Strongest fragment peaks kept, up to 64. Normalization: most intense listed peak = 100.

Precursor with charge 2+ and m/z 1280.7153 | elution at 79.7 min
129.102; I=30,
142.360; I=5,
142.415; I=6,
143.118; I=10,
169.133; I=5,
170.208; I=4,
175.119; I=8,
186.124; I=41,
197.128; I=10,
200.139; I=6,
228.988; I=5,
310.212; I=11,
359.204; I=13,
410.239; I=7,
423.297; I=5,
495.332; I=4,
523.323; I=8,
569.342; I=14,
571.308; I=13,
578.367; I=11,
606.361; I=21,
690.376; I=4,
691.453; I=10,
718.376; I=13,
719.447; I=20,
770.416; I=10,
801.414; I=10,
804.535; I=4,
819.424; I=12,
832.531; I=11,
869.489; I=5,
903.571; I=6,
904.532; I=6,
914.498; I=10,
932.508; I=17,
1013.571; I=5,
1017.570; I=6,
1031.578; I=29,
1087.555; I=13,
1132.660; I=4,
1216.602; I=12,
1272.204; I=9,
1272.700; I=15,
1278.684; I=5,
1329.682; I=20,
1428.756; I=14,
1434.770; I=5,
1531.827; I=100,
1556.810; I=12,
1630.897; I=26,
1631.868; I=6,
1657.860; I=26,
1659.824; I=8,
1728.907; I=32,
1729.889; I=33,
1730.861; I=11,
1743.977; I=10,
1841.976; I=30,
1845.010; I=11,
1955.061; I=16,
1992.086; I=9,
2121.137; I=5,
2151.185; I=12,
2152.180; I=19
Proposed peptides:
1. [-17.0265]-QLGKPVILATQVLESMVSNPLPSR - 0.99
PTMs: cyclisation to pyroglutamate on the N-terminus | Calculated monoisotopic mass: 2559.4094 Da | Error: +2.6 ppm | Matched intensity: 46% | Bond coverage: 15 of 23 | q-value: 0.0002 | Order taken from the database: Q1-K4, P5-V6, S15-M16, S18-N19, P20-L21, P22-S23
Explained peaks:
175.12 y1+
197.13 a2+
310.21 internal-PVI
359.20 y3+
410.24 b4+
423.30 internal-PVIL
569.34 y5+
578.37 a6+
606.36 b6+
691.45 a7+
719.45 b7+
770.42 y7+
804.54 a8+
832.53 b8+
869.49 y8+
903.57 b9+
1087.56 y10+
1132.66 b11+
1216.60 y11+
1272.20 prec-NH3++
1272.70 prec-NH3++ isotope
1329.68 y12+
1428.76 y13+
1556.81 y14+
1657.86 y15+
1728.91 y16+
1841.98 y17+
1955.06 y18+
1992.09 b19+
2151.19 y20+
2152.18 y20+ isotope

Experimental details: Sample conditions: organism: Metallosphaera javensis and Candidatus Micrarchaeota ARM-1; material: whole cells; treatment: co-culture with symbiont ARM-1. Digest: trypsin. The instrument was Orbitrap Exploris 480, and the fragmentation method was HCD.